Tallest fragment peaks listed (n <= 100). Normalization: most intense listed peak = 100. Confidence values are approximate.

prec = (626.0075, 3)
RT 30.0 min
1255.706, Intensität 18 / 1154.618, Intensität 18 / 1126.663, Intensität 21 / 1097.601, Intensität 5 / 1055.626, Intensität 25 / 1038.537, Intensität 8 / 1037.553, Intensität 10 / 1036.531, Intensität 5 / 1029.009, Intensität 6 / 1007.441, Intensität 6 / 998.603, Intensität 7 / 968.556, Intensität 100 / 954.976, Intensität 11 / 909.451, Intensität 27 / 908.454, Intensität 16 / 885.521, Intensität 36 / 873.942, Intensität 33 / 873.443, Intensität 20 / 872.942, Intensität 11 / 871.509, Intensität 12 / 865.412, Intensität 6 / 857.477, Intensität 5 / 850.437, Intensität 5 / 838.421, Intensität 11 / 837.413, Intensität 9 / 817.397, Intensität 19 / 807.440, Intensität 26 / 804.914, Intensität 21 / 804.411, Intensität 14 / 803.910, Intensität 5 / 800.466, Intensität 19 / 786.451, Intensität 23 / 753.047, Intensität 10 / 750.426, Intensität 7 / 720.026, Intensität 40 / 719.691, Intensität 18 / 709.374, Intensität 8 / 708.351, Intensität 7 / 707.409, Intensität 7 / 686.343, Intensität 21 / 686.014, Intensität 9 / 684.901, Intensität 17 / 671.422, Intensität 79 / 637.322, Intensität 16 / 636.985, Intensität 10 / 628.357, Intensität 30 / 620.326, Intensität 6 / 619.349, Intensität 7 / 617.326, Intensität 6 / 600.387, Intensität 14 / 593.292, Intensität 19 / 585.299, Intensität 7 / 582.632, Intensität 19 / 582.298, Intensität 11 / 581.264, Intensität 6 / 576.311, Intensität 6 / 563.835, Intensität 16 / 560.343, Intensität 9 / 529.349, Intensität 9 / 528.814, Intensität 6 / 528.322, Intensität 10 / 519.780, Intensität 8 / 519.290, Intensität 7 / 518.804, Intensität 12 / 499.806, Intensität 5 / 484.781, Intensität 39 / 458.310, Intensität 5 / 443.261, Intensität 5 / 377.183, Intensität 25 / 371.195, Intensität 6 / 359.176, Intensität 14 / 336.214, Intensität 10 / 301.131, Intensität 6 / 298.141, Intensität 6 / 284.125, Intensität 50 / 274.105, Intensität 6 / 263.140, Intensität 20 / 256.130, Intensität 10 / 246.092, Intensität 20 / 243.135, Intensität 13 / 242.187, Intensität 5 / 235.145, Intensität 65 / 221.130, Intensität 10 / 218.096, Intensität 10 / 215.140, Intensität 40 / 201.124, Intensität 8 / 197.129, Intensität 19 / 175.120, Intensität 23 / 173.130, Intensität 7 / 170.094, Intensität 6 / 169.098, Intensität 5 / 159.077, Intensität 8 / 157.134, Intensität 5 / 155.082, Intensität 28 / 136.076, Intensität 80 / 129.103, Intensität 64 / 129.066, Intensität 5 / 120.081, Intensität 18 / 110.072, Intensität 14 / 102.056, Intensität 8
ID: YVNMIEAGIVDPAKVTR
P(correct): 0.99
Modified residues: none
Calculated monoisotopic mass: 1874.9924 Da
Precursor error: +4.4 ppm
Intensity explained: 38%
Cleavages seen: 11 of 16
Precursor neutral mass: 1875.001 Da
Order not fixed by the main ion series: Y1-V2, P12-T16
Identified fragments: 175.12 y1, 671.42 y6, 336.21 y6 2+, 786.45 y7, 885.52 y8, 443.26 y8 2+, 998.60 y9, 499.81 y9 2+, 1055.63 y10, 528.32 y10 2+, 1126.66 y11, 563.84 y11 2+, 1255.71 y12, 628.36 y12 2+, 684.90 y13 2+, 750.43 y14 2+, 807.44 y15 2+, 263.14 b2, 377.18 b3, 619.35 y12-H2O 2+, 359.18 b3-H2O, 235.15 a2, 620.33 parent-NH3 3+, 284.13 int DPA, 371.20 int IEAG, 102.06 immonium E, 136.08 immonium Y

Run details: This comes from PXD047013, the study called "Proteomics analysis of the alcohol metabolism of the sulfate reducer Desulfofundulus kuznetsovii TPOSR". The analysed material came from Desulfofundulus sp. TPOSR. Experimental condition: strain: TPOSR (DSM 110707); genome: GCF_011393055.1; material: cells; treatment: lactate (20 mM) as electron donor; time: mid-exponential phase. Protein cleavage by trypsin. These are HCD spectra acquired on Orbitrap Exploris 480.